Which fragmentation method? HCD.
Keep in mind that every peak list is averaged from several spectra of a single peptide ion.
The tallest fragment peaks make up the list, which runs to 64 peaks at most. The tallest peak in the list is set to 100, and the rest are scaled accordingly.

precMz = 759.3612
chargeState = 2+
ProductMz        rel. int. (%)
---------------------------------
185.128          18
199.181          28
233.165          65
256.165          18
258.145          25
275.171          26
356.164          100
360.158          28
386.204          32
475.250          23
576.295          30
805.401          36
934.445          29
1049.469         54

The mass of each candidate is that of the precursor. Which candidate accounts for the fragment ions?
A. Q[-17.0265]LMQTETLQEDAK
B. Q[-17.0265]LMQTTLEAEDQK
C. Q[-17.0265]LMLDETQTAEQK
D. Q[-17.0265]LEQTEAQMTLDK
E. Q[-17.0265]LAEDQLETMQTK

C, that is, Q[-17.0265]LMLDETQTAEQK.

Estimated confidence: confident, 99%
Matched peaks: 275.171 = y(2); 475.250 = y(4); 576.295 = y(5); 805.401 = y(7); 934.445 = y(8); 1049.469 = y(9); 356.164 = b(3); 258.145 = y(2)-NH3; 386.204 = y(3)-H2O; 360.158 = int. MLD